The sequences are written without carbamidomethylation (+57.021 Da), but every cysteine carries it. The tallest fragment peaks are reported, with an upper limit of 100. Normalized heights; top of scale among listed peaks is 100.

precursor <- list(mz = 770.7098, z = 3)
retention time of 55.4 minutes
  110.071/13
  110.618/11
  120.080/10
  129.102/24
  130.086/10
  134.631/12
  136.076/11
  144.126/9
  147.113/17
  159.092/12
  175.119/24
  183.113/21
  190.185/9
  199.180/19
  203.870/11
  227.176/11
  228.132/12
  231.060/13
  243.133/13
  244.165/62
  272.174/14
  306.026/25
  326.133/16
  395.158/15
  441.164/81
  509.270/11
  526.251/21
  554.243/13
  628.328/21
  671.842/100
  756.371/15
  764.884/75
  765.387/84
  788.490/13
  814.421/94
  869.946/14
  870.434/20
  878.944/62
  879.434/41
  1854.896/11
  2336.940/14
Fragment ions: 175.119 = y1, 509.270 = y9^2, 628.328 = y11^2, 671.842 = y12^2, 764.884 = y13^2, 814.421 = y14^2, 878.944 = y15^2, 326.133 = b3, 441.164 = b4, 554.243 = b5, 756.371 = y13-NH3^2, 869.946 = y15-H2O^2, 870.434 = y15-NH3^2, 183.113 = a2, 526.251 = a5, 231.060 = internal DD, 243.133 = internal LE, 110.071 = imm(H), 159.092 = imm(W), 765.387 = y13^2 13C
Top hit: [Gln->pyro-Glu]-QVDDLEVWSHTNDTIGSVRR
Est. probability: 90%
Mods: cyclisation to pyroglutamate on the N-terminus | Molecular formula: C98H152N30O35 | Monoisotopic mass: 2309.1036 Da | Mass error: +1.7 ppm | Intensity explained: 67% | Backbone bonds with an ion: 9 of 19 | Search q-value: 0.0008 | Residues the ladder does not order: Q1-D3, H10-T11, N12-R19

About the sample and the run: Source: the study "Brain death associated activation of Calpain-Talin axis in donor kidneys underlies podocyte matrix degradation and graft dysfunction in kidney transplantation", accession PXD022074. The analysed material came from Homo sapiens. Digestion was done with trypsin. The experiment used Q Exactive HF as its mass spectrometer.